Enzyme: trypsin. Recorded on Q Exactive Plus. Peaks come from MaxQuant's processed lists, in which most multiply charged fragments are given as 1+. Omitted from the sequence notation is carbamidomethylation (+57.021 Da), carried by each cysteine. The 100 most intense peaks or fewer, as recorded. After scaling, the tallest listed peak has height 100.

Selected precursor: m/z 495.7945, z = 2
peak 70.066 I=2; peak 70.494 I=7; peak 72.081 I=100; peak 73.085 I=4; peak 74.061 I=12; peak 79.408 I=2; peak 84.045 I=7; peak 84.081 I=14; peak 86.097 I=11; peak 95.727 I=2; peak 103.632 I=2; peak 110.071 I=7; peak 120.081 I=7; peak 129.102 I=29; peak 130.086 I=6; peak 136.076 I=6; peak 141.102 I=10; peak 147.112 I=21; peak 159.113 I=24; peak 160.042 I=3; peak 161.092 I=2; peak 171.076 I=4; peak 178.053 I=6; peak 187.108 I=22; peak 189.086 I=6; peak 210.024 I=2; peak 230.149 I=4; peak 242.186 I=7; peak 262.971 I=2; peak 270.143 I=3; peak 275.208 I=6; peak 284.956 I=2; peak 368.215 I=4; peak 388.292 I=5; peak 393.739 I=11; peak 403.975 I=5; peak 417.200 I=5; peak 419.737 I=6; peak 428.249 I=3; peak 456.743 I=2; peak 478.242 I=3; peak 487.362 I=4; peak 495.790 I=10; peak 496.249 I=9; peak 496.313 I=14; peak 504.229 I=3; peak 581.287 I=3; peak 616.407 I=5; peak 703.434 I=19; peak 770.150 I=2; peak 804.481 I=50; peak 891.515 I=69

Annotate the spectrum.
147.11 -> y1 +K; 275.21 -> y2 +K; 388.29 -> y3 +L; 487.36 -> y4 +V; 616.41 -> y5 +E; 703.43 -> y6 +S; 804.48 -> y7 +T; 891.52 -> y8 +S; 187.11 -> b2 +VS; 504.23 -> b5 +TSE; 129.10 -> y1-H2O; 130.09 -> y1-NH3; 393.74 -> y7-H2O++; 270.14 -> b3-H2O; 159.11 -> a2; 161.09 -> internal-ST-CO; 171.08 -> internal-ST-H2O; 189.09 -> internal-ST; 242.19 -> internal-LK; 417.20 -> internal-TSEV; 72.08 -> V immonium; 74.06 -> T immonium; 84.05 -> E-H2O immonium; 84.08 -> K-NH3 immonium; 86.10 -> L/I immonium; 73.09 -> V immonium iso1

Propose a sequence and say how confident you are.
VSTSEVLKK
Chance of being right: 99%

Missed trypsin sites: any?
Yes: after K8 (1 in all).

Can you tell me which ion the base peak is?
The identity of the m/z 72.081 peak is V immonium: the immonium ion of valine.

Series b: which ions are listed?
b2 and b5.

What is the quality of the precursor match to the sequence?
The calculated m/z equals 495.7951; accordingly, the error equals -1.3 ppm.